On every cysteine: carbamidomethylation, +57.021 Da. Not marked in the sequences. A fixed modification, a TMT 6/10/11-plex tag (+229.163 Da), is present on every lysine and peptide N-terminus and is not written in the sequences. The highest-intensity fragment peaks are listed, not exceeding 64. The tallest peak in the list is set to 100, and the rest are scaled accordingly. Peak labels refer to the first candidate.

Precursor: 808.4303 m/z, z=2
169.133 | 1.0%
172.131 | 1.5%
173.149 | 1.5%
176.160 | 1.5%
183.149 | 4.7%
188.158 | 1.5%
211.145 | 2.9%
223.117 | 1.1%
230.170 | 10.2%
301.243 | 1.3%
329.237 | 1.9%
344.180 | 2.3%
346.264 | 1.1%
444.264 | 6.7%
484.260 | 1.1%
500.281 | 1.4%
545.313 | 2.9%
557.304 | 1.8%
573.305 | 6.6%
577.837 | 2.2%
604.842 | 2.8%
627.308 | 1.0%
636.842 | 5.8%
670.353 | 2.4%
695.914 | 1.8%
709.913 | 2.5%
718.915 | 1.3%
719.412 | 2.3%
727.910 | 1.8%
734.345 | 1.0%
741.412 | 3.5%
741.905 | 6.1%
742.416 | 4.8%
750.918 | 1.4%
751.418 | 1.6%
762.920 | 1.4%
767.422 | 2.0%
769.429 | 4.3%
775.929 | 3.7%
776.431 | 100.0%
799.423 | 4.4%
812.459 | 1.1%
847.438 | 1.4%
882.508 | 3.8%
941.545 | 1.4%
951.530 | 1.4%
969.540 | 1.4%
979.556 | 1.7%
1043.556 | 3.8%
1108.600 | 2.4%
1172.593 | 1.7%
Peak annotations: {"intact tag": 230.17, "a1": 301.24, "b1": 329.24, "y3": 344.18, "b2": 444.26, "y4": 500.28, "a3": 545.31, "b3": 573.31, "b9^2+": 636.84, "b4": 670.35, "y6": 734.35, "b11^2+": 741.91, "b5-H2O": 751.42, "b5": 769.43, "p-CH4SO^2+": 776.43, "p-H2O^2+": 799.42, "y7": 847.44, "b6": 882.51, "a7": 941.55, "b7-H2O": 951.53, "b7": 969.54, "y9-CH4SO": 979.56, "y9": 1043.56, "y10-CH4SO": 1108.60, "y10": 1172.59}
Candidate sequences: {"VDEPVLSM(ox)RPLD": 0.99}
Mods: oxidation on M8 | Molecular formula: C67[13C]4H119N16[15N]O23S | Calculated mass: 1614.8490 Da | Mass error: -1.8 ppm | Explained intensity: 77% | Bonds covered: 10 of 11 | Precursor neutral mass: 1614.846 Da | Stretches of unproven order: P10-L11

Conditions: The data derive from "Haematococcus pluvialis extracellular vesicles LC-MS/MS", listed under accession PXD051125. Conditions of this sample: organism: Haematococcus pluvialis; material: extracellular vesicles from culture medium; treatment: high light (350 µmol/m2/s) and sodium acetate (45 mM) stress; extract: exosome protein extraction kit, tryptic peptides; method: TMT labelling, HPLC fractionation, LC-MS/MS. Protein cleavage by trypsin.